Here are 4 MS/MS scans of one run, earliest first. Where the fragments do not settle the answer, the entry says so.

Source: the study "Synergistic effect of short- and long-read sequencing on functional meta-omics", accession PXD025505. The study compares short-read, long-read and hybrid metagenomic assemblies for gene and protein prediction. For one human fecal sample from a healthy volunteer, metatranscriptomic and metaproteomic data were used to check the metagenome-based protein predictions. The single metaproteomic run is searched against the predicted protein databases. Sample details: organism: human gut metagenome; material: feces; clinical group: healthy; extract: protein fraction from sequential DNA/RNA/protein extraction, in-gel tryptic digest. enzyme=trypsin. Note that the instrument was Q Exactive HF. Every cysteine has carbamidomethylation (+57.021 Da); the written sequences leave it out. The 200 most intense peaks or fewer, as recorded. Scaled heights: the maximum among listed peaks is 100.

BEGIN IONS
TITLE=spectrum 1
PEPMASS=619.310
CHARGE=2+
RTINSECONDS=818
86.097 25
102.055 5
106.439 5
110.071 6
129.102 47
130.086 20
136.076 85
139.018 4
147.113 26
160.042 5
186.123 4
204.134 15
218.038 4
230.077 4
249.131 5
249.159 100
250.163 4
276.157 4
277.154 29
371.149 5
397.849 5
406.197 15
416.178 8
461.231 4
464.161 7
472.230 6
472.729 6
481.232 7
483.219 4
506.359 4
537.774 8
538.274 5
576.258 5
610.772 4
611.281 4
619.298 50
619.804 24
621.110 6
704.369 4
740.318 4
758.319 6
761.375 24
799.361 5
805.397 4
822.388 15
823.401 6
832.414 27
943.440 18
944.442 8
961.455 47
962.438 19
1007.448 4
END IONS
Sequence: YIEAGKDQQ(deam)GK (70%); YIEAGKDQ(deam)QGK (30%)
These differ only in where the modification sits.
Identified fragments (first sequence): 86.097 is Imm-L/I, 102.055 is Imm-E, 129.102 is y1-18, 130.086 is y1-17, 136.076 is Imm-Y, 147.113 is y1, 186.123 is y2-18, 204.134 is y2, 249.159 is a2, 250.163 is a2 isotope, 277.154 is b2, 406.197 is b3, 461.231 is y4, 472.230 is y9-18^2+, 472.729 is y9-18^2+ isotope, 481.232 is y9^2+, 537.774 is y10^2+, 538.274 is y10^2+ isotope, 576.258 is y5, 761.375 is y7, 832.414 is y8, 943.440 is y9-18, 944.442 is y9-18 isotope, 961.455 is y9

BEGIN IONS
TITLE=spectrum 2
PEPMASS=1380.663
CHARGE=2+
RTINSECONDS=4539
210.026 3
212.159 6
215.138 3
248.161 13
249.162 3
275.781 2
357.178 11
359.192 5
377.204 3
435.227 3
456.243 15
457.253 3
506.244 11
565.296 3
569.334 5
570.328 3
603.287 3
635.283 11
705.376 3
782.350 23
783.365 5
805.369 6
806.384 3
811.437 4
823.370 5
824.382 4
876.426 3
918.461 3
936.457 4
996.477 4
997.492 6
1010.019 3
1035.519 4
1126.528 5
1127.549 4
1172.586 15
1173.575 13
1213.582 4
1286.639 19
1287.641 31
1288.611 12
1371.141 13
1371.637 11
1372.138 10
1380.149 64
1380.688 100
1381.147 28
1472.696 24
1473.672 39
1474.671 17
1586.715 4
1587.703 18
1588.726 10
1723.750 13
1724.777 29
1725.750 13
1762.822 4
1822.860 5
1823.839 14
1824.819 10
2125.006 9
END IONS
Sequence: YGITGTTEIVHNPSYETLFEEETK isolated at M+2 (99%)
Intensity explained: 36%
Identified fragments: 215.138 is internal IT, 248.161 is y2, 249.162 is y2 isotope, 359.192 is y3-18, 377.204 is y3, 435.227 is b4, 506.244 is y4, 635.283 is y5, 782.350 is y6, 805.369 is b8-18, 823.370 is b8, 918.461 is b9-18, 936.457 is b9, 996.477 is y8, 1035.519 is b10, 1172.586 is b11, 1286.639 is b12, 1287.641 is b12 isotope, 1288.611 is y10, 1371.141 is precursor-17^2+, 1371.637 is precursor-17^2+ isotope, 1372.138 is precursor-17^2+ 2nd isotope, 1472.696 is y12, 1586.715 is y13, 1723.750 is y14, 1762.822 is b16, 1822.860 is y15

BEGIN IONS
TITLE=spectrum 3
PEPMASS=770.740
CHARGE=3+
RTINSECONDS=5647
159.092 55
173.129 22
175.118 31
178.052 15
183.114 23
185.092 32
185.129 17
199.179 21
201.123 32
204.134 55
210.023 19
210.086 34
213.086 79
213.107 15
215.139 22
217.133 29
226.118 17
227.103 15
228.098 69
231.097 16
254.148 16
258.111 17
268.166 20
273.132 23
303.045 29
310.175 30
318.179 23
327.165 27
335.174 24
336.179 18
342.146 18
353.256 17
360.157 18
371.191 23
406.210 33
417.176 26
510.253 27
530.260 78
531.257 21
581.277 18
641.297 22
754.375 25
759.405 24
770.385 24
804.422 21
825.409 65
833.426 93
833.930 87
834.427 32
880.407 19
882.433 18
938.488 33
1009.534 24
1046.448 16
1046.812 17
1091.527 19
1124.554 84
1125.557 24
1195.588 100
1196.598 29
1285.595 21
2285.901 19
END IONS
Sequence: DPFGLIPVALGHEGTGEIVAMGK isolated at M+2 (99%)
Intensity explained: 35%
Identified fragments: 185.092 is a2, 204.134 is y2, 213.086 is b2, 268.166 is internal PVA, 318.179 is internal FGL, 335.174 is y3, 342.146 is b3-18, 360.157 is b3, 406.210 is y4, 417.176 is b4, 530.260 is b5, 804.422 is y8, 833.426 is y17^2+, 833.930 is y17^2+ isotope, 834.427 is y17^2+ 2nd isotope, 1091.527 is y11, 1285.595 is y13

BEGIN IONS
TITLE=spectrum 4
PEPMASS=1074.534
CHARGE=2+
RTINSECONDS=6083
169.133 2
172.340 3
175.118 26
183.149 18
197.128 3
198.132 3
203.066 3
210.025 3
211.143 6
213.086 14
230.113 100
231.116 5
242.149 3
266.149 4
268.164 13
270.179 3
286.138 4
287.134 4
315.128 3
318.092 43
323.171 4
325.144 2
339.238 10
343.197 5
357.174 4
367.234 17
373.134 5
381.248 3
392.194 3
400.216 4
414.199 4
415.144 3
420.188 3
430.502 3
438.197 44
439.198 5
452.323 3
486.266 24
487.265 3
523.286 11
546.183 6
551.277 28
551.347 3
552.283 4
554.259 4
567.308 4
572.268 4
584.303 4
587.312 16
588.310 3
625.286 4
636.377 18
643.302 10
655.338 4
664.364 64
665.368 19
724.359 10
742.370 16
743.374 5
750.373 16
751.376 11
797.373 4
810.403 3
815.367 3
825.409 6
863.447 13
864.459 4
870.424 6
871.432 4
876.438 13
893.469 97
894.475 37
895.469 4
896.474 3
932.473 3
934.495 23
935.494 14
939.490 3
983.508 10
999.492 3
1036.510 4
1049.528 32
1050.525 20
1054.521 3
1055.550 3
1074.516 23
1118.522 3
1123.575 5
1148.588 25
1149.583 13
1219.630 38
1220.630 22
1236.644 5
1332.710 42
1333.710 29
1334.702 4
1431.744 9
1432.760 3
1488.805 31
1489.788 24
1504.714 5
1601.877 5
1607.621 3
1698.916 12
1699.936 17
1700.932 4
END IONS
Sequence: SDDMPIGVLAVDAIYTPVDR isolated at M+1 (99%)
Intensity explained: 39%
Identified fragments: 175.118 is y1, 203.066 is b2, 268.164 is internal PIG, 270.179 is internal IGV, 286.138 is internal AVD, 318.092 is b3, 357.174 is internal AVDA, 367.234 is internal PIGV, 486.266 is y4, 487.265 is y4 isotope, 546.183 is b5, 587.312 is y5, 750.373 is y6, 751.376 is y6 isotope, 815.367 is b8, 863.447 is y7, 934.495 is y8, 935.494 is y8 isotope, 1049.528 is y9, 1050.525 is y9 isotope, 1148.588 is y10, 1149.583 is y10 isotope, 1219.630 is y11, 1220.630 is y11 isotope, 1332.710 is y12, 1333.710 is y12 isotope, 1488.805 is y14, 1601.877 is y15, 1698.916 is y16